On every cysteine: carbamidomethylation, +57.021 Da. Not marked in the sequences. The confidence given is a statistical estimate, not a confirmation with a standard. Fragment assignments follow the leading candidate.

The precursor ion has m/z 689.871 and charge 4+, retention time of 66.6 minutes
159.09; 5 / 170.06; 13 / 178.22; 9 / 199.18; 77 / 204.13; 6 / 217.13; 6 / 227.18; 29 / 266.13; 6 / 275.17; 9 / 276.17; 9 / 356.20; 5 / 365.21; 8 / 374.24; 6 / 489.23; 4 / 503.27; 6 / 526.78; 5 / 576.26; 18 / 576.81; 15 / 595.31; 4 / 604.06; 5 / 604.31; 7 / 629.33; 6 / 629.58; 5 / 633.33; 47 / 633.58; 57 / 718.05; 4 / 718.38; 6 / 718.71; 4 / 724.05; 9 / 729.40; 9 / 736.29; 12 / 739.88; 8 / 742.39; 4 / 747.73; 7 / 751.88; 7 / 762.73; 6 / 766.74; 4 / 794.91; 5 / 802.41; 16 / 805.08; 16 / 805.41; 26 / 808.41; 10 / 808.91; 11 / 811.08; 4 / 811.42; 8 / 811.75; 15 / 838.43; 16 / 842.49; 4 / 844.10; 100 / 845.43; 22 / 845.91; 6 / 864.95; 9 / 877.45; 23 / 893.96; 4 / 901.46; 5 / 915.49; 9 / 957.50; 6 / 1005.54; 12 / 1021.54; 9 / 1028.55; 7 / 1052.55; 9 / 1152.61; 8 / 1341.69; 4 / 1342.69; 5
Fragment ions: {"489.23": "y5", "802.41": "y9", "915.49": "y10", "1052.55": "y11", "526.78": "y11^2", "595.31": "y12^2", "751.88": "y15^2", "901.46": "y18^2", "762.73": "y22^3", "811.75": "y23^3", "844.10": "y24^3", "633.33": "y24^4", "227.18": "b2", "199.18": "a2", "729.40": "internal PFNRLT", "633.58": "y24^4 M+1"}
Candidate: IIPFNRLTIGEGQQHHLGGAKQAGDV
ID confidence: 0.90
Elemental formula: C121H194N38O36; Calculated monoisotopic mass: 2755.4518 Da; Intensity explained: 49%; Bond coverage: 10 of 25; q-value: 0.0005; Protein: Fibrinogen gamma chain (FGG, F6UZ20); Position in protein: 412-437; Observed mass: 2755.455 Da

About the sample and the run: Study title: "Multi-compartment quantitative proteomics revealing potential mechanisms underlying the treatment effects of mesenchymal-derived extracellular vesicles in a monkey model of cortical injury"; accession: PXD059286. Source organism: Macaca mulatta. The digestion used trypsin. MS/MS on Orbitrap Fusion Lumos, fragmentation by HCD.